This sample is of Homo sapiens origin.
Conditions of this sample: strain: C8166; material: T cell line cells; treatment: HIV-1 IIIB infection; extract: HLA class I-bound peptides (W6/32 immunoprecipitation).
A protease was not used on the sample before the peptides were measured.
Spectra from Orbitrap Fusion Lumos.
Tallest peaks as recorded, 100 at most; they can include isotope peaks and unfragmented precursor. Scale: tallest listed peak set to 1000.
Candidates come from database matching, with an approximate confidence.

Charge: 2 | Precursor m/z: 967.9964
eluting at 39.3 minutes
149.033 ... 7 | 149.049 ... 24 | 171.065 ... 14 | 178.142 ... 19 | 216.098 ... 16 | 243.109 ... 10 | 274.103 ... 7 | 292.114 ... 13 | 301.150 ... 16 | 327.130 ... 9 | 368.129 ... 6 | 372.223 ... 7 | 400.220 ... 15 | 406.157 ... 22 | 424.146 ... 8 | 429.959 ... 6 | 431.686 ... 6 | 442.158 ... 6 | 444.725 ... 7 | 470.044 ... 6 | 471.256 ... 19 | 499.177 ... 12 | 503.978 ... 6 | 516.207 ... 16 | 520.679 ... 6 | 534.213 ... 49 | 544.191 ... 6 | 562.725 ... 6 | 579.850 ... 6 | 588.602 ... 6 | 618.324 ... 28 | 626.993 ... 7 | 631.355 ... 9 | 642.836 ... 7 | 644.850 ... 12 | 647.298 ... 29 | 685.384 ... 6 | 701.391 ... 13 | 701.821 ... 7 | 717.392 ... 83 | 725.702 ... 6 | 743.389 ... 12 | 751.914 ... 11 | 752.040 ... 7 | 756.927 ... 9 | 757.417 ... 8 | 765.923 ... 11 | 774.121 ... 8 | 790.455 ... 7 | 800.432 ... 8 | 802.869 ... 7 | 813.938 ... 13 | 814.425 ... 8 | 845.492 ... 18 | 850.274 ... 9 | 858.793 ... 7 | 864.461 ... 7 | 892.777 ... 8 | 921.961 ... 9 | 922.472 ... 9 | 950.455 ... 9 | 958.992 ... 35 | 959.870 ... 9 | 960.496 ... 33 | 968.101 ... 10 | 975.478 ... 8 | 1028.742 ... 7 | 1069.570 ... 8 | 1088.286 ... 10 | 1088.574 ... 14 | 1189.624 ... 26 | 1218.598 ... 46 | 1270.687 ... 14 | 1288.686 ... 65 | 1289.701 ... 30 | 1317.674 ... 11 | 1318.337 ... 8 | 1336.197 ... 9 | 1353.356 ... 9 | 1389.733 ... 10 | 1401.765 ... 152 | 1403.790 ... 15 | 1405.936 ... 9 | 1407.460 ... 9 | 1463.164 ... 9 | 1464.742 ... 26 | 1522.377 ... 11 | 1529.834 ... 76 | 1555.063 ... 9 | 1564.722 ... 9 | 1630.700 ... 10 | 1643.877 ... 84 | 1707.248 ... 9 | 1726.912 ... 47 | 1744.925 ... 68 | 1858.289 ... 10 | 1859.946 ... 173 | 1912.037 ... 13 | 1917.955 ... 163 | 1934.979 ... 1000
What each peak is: 216.098 is int NT, 243.109 is int QN, 274.103 is y(3)-H2O, 292.114 is y(3), 301.150 is b(3), 372.223 is a(4), 400.220 is b(4), 406.157 is y(4), 471.256 is b(5), 516.207 is y(5)-H2O, 534.213 is y(5), 618.324 is b(6), 644.850 is b(12)^2, 647.298 is y(6), 701.391 is b(13)^2, 717.392 is b(7), 845.492 is b(8), 864.461 is b(16)-NH3^2, 921.961 is b(17)-NH3^2, 958.992 is prec-H2O^2, 975.478 is y(9), 1088.574 is b(10), 1189.624 is b(11), 1218.598 is y(11), 1270.687 is b(12)-H2O, 1288.686 is b(12), 1289.701 is b(12) M+1, 1317.674 is y(12), 1401.765 is b(13), 1464.742 is y(13), 1529.834 is b(14), 1643.877 is b(15), 1726.912 is b(16)-H2O, 1744.925 is b(16), 1859.946 is b(17), 1934.979 is prec
Rank 1: KGDVAFVKDQTVIQNTDG [confident, 99%]
PTMs: none
Elemental formula: C83H135N23O30
Calculated mass: 1933.9745 Da
Bond coverage: 15 of 17
Protein: Serotransferrin (TF, Q29443)
Location: 553-570
Observed mass: 1933.978 Da